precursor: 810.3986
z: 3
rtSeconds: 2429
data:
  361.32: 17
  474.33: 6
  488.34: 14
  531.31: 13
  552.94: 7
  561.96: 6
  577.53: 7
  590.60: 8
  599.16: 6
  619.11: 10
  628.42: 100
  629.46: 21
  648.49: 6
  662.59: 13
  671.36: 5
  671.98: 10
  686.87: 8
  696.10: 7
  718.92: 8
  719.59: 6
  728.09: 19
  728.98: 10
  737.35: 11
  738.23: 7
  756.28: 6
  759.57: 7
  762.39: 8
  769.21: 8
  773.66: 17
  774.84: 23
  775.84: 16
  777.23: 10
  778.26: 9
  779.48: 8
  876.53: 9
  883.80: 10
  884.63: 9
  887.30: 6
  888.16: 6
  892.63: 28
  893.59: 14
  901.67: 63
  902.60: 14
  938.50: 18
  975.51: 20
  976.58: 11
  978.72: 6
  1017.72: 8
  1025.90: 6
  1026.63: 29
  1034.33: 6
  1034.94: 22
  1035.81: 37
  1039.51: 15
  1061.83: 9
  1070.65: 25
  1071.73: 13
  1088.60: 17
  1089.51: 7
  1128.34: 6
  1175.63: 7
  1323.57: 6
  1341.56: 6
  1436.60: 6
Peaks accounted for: y3 = 361.32, y4 = 474.33, b8^2+ = 488.34, y5 = 531.31, y11^2+ = 599.16, y6 = 628.42, y6 isotope = 629.46, b5 = 648.49, y13^2+ = 671.36, b13-H2O^2+ = 686.87, b13^2+ = 696.10, y14-H2O^2+ = 718.92, y14^2+ = 728.09, b14-H2O^2+ = 737.35, b6 = 762.39, y15^2+ = 777.23, b7 = 876.53, b16-H2O^2+ = 892.63, b16^2+ = 901.67, y8 = 938.50, b8 = 975.51, b8 isotope = 976.58, b18^2+ = 978.72, b19^2+ = 1034.94, y9 = 1039.51, b20^2+ or b9-H2O = 1070.65, b9 = 1088.60, b9 isotope = 1089.51, b21^2+ = 1128.34, b10 = 1175.63, y13 = 1341.56
Top hit: (cam)-KDLYANNVLSGGTTM(ox)YPGIADR
Certainty: 60%
Next best: nothing close
Measured neutral mass: 2428.174 Da

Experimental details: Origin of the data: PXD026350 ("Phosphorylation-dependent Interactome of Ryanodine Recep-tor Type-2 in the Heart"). Sample from Mus musculus. Sample conditions: material: heart ventricle lysate; treatment: no antibody (beads only). Proteolysis was carried out with trypsin. Mass spectrometer LTQ Orbitrap Discovery, fragmentation CID. MS2 resolution: low (0.5 m/z tolerance).